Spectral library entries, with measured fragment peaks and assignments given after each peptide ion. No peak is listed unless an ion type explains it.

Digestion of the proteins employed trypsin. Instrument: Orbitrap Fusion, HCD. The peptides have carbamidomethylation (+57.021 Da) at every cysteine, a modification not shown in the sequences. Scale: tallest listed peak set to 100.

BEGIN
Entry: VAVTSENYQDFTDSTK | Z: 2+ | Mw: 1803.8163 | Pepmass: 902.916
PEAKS
147.112[25] y1
171.075[12] internal TS-H2O
171.112[100] b2
173.128[13] internal VT-CO
183.112[11] internal VT-H2O
189.086[12] internal TS
201.122[45] internal VT
217.081[11] internal SE
244.092[22] internal EN
248.159[11] y2
254.149[20] internal AVT-H2O
270.180[26] b3
272.159[19] internal AVT
335.191[30] y3
353.217[14] b4-H2O
371.227[18] b4
450.218[28] y4
551.265[38] y5
698.332[38] y6
813.357[36] y7
924.393[21] y8-NH3
941.416[32] y8
1104.478[37] y9
1218.518[46] y10
1347.559[28] y11
1434.593[51] y12
1535.641[47] y13
1536.642[50] y13 13C
1634.714[12] y14
END
Chance of being right: 0.99